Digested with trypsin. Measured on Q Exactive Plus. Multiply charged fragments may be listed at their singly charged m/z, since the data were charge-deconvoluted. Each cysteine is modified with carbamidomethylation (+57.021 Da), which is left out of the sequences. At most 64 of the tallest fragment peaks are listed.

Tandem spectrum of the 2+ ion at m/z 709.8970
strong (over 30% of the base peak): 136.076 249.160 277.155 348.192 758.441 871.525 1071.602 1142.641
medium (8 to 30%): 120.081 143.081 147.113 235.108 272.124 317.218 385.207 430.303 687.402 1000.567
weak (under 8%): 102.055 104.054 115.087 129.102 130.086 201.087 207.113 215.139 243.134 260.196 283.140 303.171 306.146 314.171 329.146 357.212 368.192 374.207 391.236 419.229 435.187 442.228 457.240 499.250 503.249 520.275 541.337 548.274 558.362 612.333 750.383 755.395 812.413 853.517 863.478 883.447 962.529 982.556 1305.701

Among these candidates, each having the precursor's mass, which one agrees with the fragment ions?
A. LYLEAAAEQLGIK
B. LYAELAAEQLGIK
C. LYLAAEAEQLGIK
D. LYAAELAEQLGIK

Best fit: D

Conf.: near certain
Annotation: 147.113 = y(1), 260.196 = y(2), 317.218 = y(3), 430.303 = y(4), 558.362 = y(5), 687.402 = y(6), 758.441 = y(7), 871.525 = y(8), 1000.567 = y(9), 1071.602 = y(10), 1142.641 = y(11), 1305.701 = y(12), 277.155 = b(2), 348.192 = b(3), 419.229 = b(4), 548.274 = b(5), 129.102 = y(1)-H2O, 130.086 = y(1)-NH3, 541.337 = y(5)-NH3, 853.517 = y(8)-H2O, 982.556 = y(9)-H2O, 249.160 = a(2), 391.236 = a(4), 520.275 = a(5), 115.087 = internal-AA-CO, 143.081 = internal-AA, 201.087 = internal-AE, 207.113 = internal-YA-CO, 215.139 = internal-EL-CO, 235.108 = internal-YA, 243.134 = internal-EL, 272.124 = internal-AAE, 306.146 = internal-YAA, 314.171 = internal-AEL, 329.146 = internal-AEQ, 385.207 = internal-AAEL, 435.187 = internal-YAAE, 442.228 = internal-LAEQ, 102.055 = immonium E, 136.076 = immonium Y